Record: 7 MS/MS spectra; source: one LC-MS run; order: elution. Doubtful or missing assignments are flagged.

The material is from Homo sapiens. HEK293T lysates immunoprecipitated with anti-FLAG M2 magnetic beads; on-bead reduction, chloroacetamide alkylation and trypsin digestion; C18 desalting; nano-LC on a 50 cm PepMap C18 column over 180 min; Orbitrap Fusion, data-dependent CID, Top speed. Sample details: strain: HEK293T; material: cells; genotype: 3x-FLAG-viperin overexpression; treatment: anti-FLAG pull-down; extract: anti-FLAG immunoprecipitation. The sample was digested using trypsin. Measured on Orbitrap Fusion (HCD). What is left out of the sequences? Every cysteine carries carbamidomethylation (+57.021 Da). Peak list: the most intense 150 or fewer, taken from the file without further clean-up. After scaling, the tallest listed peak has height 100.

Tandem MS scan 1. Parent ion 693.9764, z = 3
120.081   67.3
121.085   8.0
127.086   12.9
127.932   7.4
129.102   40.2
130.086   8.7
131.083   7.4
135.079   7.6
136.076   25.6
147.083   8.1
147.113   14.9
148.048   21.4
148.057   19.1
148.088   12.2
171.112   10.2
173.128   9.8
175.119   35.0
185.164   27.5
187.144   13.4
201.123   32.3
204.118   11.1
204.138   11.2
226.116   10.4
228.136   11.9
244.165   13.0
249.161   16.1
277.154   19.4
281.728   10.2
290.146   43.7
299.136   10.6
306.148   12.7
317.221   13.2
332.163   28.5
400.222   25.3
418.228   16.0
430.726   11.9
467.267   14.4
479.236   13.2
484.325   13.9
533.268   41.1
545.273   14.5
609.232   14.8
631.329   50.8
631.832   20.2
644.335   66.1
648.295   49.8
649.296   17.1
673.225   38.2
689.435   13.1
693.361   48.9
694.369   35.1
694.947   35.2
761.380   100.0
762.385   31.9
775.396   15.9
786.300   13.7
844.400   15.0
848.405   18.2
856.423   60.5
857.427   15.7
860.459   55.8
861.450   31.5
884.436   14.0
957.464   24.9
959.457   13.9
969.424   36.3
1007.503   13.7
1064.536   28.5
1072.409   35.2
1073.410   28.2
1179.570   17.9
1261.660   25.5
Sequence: no confident match

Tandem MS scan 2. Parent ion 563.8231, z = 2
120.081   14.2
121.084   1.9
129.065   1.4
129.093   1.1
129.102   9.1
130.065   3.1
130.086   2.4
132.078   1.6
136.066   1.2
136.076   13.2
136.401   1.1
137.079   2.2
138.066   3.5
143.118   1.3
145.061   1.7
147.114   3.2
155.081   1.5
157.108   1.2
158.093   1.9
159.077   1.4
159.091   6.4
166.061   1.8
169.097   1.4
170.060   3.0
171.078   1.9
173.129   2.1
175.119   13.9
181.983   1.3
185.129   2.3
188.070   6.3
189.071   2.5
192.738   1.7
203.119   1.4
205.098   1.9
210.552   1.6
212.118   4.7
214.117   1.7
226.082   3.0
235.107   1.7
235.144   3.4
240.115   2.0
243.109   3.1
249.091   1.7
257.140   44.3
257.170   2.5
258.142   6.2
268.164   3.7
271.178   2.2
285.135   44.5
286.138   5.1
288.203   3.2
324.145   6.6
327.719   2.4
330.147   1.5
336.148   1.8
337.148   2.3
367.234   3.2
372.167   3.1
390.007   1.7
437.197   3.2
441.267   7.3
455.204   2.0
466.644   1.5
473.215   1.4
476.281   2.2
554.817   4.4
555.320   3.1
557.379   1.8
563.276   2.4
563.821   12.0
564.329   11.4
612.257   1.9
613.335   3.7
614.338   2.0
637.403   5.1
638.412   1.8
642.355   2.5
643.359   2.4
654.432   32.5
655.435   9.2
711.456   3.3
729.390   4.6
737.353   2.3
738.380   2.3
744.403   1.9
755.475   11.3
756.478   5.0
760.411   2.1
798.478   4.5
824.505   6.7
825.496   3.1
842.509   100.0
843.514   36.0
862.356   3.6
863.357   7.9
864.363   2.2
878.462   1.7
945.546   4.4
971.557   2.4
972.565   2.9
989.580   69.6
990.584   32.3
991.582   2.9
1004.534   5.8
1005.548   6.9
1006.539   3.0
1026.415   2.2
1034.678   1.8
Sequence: no confident match

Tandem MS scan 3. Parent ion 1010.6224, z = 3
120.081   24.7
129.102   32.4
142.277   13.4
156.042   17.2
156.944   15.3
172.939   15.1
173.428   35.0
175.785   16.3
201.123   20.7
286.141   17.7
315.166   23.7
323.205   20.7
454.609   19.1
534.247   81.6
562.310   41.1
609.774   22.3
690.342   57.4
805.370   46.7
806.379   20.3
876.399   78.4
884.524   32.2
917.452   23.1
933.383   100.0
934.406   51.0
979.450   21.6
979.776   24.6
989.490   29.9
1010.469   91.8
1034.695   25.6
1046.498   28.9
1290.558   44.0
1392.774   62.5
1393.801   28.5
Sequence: no peptide assigned

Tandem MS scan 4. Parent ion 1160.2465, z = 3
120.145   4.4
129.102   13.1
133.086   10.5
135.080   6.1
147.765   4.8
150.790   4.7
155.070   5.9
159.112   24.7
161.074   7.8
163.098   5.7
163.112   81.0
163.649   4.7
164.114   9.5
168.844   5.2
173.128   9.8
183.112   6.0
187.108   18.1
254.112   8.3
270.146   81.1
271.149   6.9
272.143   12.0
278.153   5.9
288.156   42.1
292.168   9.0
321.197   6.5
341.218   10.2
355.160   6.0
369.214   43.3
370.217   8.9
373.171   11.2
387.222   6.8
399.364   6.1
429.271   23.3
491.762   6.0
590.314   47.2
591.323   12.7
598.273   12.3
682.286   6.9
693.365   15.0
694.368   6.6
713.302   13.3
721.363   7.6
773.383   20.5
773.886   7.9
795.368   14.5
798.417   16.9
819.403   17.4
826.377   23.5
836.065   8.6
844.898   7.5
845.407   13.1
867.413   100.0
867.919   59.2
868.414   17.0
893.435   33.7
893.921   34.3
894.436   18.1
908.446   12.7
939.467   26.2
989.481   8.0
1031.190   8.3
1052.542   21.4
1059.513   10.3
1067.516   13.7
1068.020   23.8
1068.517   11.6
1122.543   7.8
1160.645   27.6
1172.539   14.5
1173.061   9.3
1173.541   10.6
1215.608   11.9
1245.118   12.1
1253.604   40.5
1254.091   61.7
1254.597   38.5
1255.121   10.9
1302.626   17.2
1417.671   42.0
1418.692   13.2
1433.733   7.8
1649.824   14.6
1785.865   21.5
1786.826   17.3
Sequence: not identified

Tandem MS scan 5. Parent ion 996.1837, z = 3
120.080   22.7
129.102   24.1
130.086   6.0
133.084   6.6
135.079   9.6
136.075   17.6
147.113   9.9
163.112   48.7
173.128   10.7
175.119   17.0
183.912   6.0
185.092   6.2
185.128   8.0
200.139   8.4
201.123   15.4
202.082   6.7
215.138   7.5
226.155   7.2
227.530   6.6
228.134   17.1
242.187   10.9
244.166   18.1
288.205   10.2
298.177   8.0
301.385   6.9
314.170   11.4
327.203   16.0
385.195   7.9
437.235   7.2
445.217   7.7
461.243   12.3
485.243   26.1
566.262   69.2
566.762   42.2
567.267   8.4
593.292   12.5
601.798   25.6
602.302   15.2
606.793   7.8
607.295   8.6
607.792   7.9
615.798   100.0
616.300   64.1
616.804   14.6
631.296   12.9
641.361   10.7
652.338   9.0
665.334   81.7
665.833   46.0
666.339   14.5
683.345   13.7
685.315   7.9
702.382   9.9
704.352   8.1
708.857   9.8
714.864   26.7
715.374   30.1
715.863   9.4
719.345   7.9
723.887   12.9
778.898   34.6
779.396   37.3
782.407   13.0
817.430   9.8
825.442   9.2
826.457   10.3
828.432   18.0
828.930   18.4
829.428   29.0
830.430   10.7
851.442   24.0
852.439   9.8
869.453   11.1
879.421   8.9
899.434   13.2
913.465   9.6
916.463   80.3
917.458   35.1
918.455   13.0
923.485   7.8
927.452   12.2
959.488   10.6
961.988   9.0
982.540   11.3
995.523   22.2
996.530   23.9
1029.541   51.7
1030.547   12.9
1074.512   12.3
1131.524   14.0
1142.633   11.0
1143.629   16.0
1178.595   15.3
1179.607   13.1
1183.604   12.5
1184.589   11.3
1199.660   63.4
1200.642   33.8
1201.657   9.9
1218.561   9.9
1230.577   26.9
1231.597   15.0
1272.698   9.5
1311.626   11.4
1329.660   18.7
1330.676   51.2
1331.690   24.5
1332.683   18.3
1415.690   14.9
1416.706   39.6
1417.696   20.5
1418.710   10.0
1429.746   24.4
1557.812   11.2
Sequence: no peptide assigned

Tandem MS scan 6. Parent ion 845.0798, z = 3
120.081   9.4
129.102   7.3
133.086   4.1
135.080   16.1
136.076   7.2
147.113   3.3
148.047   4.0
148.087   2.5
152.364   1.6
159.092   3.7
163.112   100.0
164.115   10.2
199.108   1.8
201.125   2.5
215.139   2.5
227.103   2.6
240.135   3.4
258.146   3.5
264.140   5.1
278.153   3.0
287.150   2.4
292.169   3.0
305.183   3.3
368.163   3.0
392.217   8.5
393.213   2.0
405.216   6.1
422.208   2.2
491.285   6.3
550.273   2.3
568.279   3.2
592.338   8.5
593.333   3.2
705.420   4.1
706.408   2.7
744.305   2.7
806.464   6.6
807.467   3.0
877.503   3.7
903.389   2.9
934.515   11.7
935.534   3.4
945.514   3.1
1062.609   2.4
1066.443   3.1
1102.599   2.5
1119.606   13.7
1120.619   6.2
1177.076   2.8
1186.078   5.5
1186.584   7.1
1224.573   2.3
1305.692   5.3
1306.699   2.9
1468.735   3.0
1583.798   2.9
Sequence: no reliable match

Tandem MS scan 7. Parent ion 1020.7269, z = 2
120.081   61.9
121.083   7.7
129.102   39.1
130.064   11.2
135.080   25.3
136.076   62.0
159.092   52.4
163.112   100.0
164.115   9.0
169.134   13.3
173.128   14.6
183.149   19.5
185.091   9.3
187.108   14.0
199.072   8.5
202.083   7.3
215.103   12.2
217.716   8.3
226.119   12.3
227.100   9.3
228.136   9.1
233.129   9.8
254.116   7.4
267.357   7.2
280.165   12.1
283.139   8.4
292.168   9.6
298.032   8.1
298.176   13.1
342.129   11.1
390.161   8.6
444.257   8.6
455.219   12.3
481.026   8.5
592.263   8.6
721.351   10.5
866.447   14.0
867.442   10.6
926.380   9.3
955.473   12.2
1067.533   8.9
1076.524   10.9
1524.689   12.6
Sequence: none found